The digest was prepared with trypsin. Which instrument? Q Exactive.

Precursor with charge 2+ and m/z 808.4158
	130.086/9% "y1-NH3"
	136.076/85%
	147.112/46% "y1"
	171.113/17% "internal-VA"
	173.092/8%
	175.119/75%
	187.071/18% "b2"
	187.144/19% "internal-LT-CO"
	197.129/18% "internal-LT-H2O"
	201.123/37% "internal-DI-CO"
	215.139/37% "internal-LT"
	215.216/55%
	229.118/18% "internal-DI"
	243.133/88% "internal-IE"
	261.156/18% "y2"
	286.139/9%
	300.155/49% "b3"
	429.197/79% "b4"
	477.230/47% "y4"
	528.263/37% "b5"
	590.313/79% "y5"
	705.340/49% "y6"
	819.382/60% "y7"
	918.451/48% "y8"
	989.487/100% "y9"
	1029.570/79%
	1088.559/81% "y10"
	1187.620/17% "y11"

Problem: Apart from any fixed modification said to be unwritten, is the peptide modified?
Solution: No, none to report.

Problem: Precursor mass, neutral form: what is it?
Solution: 1614.817 Da, which is the difference m/z − 1.00728 multiplied by 2.

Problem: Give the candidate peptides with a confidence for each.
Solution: ADIEVVAVNDLTDNK - 99%

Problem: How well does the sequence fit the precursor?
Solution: Calc. m/z 808.4123, error +4.3 ppm.

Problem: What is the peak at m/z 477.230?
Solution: The signal at m/z 477.230 corresponds to y4, namely the last 4 residues (TDNK), charge 1+.